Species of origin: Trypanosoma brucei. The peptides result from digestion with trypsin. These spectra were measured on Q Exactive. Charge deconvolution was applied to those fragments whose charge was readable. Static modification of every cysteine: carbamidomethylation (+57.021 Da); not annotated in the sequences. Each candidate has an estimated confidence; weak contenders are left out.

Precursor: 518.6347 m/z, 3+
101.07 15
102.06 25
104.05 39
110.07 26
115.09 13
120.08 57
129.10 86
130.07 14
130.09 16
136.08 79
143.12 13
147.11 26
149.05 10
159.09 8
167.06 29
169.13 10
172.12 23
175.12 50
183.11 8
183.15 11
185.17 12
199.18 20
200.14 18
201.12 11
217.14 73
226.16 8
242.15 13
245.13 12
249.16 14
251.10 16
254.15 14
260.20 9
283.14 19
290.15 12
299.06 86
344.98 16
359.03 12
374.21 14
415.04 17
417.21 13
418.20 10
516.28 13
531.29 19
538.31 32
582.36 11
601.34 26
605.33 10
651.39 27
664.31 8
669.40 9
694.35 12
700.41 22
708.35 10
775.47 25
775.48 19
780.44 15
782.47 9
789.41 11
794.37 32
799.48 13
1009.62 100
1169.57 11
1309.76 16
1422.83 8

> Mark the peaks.
175.12 y(1) +R, 374.21 y(3) +AQ, 601.34 y(5) +NI, 700.41 y(6) +V, 799.48 y(7) +V, 1009.62 y(9) +PL, 1309.76 y(12) +N(+0.98)GK, 1422.83 y(13) +L, 245.13 b(2) +ML, 217.14 a(2), 101.07 imm(Q), 104.05 imm(M)

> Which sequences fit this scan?
MLN(+0.98)GKPLVVNIAQR - probable, 95%

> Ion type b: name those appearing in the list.
b2.

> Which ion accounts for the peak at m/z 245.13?
It is b(2) at m/z 245.13: the first 2 residues (ML), charge 1+.

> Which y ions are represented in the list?
y1, y3, y5, y6, y7, y9, y12 and y13.

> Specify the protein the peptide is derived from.
Polyadenylate-binding protein (Tb09.211.0930, Q38E63), residues 367 to 380.